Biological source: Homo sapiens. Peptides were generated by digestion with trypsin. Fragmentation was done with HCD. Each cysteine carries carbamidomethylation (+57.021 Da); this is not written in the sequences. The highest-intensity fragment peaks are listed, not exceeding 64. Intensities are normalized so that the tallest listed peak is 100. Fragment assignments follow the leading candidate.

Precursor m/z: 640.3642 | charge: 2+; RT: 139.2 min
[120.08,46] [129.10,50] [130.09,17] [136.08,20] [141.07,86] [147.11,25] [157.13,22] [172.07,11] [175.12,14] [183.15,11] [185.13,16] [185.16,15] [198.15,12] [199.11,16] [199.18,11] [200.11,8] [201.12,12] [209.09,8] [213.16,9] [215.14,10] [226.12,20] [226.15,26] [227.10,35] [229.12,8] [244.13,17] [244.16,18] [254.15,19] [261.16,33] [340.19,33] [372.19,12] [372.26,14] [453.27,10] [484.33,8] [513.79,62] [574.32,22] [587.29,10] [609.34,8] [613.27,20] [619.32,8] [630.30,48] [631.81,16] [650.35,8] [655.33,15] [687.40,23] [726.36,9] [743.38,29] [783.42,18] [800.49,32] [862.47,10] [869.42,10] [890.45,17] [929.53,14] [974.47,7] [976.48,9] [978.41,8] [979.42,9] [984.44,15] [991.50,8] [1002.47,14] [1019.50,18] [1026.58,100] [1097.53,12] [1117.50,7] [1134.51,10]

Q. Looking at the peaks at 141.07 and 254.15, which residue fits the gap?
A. Gap 113.08: leucine or isoleucine (L/I), residue mass 113.08.

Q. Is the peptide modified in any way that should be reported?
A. Yes. Modification(s): carbamylation on the N-terminus.

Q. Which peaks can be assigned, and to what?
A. y1 +K 147.11, y2 +P 244.16, y3 +K 372.26, y5 +SD 574.32, y6 +L 687.40, y7 +L 800.49, y8 +E 929.53, y9 +P 1026.58, y9(2+) 513.79, b1 +(carb)-P 141.07, b2 +L 254.15, y1-H2O 129.10, y1-NH3 130.09, a2 226.15, LPE internal 340.19, LPEL internal 453.27, PELLSD internal 655.33

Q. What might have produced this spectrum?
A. (carb)-PLPELLSDKPK
Confidence: 99%
Runners-up: none close

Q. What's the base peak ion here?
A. The ion y9 accounts for m/z 1026.58: the last 9 residues (PELLSDKPK), charge 1+.